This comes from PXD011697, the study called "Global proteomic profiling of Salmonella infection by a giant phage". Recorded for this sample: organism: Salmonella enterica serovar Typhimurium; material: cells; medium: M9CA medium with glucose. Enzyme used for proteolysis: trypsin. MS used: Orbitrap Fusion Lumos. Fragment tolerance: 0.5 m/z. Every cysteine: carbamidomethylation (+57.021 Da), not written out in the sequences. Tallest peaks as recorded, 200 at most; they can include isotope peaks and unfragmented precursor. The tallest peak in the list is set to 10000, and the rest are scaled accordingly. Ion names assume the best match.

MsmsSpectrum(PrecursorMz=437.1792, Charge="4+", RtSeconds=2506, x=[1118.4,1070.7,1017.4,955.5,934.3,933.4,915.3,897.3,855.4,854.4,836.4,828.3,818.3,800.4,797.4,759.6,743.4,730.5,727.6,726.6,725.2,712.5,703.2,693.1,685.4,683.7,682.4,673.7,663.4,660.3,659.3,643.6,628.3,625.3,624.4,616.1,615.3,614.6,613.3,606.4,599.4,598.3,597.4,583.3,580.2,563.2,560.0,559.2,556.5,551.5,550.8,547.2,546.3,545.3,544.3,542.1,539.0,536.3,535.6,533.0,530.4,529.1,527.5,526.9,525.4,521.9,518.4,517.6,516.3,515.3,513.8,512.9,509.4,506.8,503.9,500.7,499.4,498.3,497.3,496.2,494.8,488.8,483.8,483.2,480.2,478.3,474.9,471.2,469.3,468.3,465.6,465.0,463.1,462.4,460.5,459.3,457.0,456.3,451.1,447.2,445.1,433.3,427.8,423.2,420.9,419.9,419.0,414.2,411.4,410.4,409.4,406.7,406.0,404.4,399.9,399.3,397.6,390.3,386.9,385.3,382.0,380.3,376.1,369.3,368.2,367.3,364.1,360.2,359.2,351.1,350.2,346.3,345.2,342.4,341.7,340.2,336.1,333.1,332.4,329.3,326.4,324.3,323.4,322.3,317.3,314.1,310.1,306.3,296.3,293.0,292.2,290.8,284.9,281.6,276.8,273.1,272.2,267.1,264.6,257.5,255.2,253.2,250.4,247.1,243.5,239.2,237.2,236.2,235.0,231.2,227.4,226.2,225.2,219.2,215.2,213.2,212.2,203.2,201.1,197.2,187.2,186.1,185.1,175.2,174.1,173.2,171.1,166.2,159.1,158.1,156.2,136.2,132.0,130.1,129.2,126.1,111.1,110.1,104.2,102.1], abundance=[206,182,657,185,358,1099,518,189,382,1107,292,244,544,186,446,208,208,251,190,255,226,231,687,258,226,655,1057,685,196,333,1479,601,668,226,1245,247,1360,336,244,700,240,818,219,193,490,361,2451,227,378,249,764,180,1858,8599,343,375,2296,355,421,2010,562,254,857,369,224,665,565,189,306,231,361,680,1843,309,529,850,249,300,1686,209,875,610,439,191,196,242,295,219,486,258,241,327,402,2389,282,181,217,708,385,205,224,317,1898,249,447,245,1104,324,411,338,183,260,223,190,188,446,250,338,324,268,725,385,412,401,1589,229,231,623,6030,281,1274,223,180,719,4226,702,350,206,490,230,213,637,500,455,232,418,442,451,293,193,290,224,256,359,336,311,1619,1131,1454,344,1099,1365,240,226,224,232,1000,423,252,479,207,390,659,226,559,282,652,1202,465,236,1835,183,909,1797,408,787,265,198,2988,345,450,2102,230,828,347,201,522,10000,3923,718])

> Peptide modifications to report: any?
Modifications to report: none.

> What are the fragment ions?
104.2 (immonium M), 110.1 (immonium H), 136.2 (immonium Y), 159.1 (immonium W), 175.2 (y1), 247.1 (b2), 255.2 (y2-NH3), 272.2 (y2), 341.7 (y5++), 359.2 (y3), 360.2 (y3 iso1), 419.0 (y7-H2O++), 427.8 (y7++), 462.4 (y11+++), 509.4 (y8++), 533.0 (b9++ or y13-H2O+++), 539.0 (y13+++), 545.3 (y4), 546.3 (y4 iso1), 560.0 (y9++), 615.3 (y10-H2O++), 624.4 (y10++), 628.3 (b5), 682.4 (y5), 797.4 (y6), 854.4 (y7), 855.4 (y7 iso1)

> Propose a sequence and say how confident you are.
MDDHETYGDHWSPR
How sure: very high

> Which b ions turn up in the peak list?
b2 and b5.

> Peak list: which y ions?
y1, y2, y3, y4, y5, y6, y7, y8, y9, y10, y11 and y13.